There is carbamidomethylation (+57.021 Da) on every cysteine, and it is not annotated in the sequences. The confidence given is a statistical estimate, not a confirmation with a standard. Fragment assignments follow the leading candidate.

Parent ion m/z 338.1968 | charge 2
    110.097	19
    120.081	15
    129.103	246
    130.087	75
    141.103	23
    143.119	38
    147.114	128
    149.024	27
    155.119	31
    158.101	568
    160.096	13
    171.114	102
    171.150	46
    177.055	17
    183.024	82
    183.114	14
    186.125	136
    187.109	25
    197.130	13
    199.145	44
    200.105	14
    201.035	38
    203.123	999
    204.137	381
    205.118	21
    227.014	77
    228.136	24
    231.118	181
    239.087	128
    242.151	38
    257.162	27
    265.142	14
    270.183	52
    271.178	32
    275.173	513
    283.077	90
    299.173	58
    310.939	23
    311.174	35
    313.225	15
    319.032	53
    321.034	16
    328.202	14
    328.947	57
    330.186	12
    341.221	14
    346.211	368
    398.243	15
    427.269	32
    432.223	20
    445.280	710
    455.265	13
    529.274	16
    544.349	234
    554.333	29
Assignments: 129.103 y1-H2O, 130.087 y1-NH3, 143.119 int(VA-CO), 147.114 y1, 171.114 int(VA), 171.150 int(VV-CO), 186.125 y2-H2O, 187.109 y2-NH3, 199.145 int(VV), 200.105 int(AAG), 203.123 a2, 204.137 y2, 231.118 b2, 242.151 int(VAA), 257.162 y3-H2O, 270.183 int(VVA), 275.173 y3, 299.173 int(VAAG), 328.202 y4-H2O, 330.186 b3, 341.221 int(VVAA), 346.211 y4, 445.280 y5, 544.349 y6
Putative IDs:
1) MVVAAGK (99%)
Modified residues: none
Elemental formula: C29H54N8O8S
Matched intensity: 74%
Bonds covered: 6 of 6
Protein: tRNA:m(4)X modification enzyme TRM13 homolog (TRMT13, Q9NUP7)
Species: Homo sapiens
Order not shown by the fragments: none

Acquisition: Material from Homo sapiens was analysed. The sample was digested using trypsin. The fragments were produced by HCD.